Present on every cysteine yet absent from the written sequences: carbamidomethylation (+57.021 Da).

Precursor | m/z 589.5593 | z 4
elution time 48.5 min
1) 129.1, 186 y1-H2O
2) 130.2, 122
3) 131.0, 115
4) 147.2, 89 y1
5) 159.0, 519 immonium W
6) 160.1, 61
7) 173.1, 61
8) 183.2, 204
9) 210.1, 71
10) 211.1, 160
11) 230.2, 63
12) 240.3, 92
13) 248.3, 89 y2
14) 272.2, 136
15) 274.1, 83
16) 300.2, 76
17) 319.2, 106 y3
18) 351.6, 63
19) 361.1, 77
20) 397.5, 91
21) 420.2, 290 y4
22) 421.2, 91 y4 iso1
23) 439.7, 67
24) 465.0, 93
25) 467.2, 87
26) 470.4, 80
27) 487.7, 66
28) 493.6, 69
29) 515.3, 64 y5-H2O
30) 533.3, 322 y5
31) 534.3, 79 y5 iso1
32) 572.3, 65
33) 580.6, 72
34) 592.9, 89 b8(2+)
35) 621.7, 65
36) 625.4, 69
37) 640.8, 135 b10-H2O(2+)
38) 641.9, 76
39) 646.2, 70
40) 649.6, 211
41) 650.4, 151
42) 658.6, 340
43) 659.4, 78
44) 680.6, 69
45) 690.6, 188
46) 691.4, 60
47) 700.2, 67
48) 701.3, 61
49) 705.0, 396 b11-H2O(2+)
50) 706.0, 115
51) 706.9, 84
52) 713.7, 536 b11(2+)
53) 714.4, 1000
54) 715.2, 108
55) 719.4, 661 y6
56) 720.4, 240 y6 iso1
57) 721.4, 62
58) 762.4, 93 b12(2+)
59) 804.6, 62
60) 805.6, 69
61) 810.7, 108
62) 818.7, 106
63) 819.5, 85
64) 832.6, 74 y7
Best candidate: EKFNHRWWGGQPLWITATK
ID confidence: 99%
Formula: C112H159N31O26 | Theoretical neutral mass: 2354.2073 Da | Source protein: Autotaxin (ENPP2, Q13822) | Location: 248-266 | Measured neutral mass: 2354.208 Da | Residues the ladder does not order: E1-W8, G9-Q11

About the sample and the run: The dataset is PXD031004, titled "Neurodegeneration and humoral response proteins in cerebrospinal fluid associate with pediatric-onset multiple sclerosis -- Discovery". Sample source (organism): Homo sapiens. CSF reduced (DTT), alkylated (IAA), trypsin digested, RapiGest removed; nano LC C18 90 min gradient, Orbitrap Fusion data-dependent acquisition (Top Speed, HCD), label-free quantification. Experimental condition: material: cerebrospinal fluid; time: first demyelinating attack. Protease used: trypsin. Mass spectrometer: Orbitrap Fusion. Low-resolution MS/MS; allow 0.5 m/z on fragment masses.